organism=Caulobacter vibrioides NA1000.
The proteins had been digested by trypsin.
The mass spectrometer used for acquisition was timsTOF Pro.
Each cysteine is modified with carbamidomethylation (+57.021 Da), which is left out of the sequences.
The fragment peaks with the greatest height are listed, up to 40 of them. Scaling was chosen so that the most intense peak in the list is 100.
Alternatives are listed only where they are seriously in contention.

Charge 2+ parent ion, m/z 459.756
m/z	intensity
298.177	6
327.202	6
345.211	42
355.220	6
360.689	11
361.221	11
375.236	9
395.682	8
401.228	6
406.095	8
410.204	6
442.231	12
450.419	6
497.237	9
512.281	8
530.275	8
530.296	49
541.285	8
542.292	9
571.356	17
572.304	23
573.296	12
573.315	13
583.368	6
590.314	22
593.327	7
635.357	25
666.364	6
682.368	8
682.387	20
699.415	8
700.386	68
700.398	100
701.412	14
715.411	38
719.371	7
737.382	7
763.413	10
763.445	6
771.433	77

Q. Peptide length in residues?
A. Its length is 9 residues.

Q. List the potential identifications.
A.
1. FAGIANPTK (confidence 99%)

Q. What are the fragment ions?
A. {"y3-18": 327.202, "y3": 345.211, "y4-17": 442.231, "y5-18": 512.281, "y5": 530.296, "y7-18": 682.387, "y7": 700.398, "y8": 771.433}

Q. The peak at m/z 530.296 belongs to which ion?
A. The ion y5 accounts for m/z 530.296: the last 5 residues (ANPTK), charge 1+.